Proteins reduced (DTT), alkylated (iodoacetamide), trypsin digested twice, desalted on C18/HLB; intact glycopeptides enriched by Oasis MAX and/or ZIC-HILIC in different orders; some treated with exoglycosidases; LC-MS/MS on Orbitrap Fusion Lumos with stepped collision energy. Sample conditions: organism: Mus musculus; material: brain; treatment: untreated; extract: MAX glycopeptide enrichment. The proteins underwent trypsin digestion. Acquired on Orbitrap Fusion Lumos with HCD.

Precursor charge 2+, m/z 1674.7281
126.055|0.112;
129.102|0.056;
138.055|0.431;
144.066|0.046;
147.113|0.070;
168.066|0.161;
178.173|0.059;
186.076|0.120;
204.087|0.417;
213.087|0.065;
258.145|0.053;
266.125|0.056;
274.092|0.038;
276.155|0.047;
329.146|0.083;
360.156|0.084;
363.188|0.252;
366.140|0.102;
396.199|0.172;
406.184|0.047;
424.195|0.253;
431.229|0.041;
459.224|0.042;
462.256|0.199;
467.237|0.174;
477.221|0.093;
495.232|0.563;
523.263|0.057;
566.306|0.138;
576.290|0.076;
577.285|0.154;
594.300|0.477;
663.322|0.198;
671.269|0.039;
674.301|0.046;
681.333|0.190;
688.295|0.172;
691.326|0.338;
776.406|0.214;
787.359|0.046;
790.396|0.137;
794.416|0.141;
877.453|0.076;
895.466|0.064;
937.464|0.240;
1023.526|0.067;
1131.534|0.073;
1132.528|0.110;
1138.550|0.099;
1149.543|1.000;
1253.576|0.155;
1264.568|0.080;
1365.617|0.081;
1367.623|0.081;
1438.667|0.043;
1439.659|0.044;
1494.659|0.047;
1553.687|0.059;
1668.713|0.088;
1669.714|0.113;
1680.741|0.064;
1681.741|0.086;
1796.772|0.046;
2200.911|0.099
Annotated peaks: 129.102 (y1-H2O); 147.113 (y1); 213.087 (int(DP)); 258.145 (y2-H2O); 266.125 (int(AGH)); 276.155 (y2); 329.146 (int(VND)); 360.156 (int(PDF)); 363.188 (y3); 396.199 (a5); 406.184 (b5-H2O); 424.195 (b5); 459.224 (int(PDFV)); 462.256 (y4); 467.237 (a6); 477.221 (b6-H2O); 495.232 (b6); 566.306 (a7); 576.290 (b7-H2O); 577.285 (y5); 594.300 (b7); 663.322 (b8-H2O); 674.301 (y6-NH3); 681.333 (b8); 688.295 (int(PDFVND)); 691.326 (y6); 776.406 (b9-H2O); 790.396 (y7); 794.416 (b9); 877.453 (b10-H2O); 895.466 (b10); 937.464 (y8); 1023.526 (b11); 1131.534 (y10-H2O); 1132.528 (y10-NH3); 1138.550 (b12); 1149.543 (y10); 1253.576 (b13); 1264.568 (y11); 1365.617 (y12); 1367.623 (b15); 1438.667 (b16); 1439.659 (b16 M+1); 1494.659 (y13); 1553.687 (b17); 1668.713 (b18); 1669.714 (b18 M+1); 1680.741 (y14); 1681.741 (y14 M+1)
Candidate sequences:
  ASAGHAVSITQDDGGADDWETDPDFVNDVSEK (prob. 99%)
Modifications: none
Elemental formula: C140H206N38O58
Calculated monoisotopic mass: 3347.4338 Da
Intensity explained: 80%
Cleavages seen: 25 of 31
Species: Mus musculus
Measured neutral mass: 3347.442 Da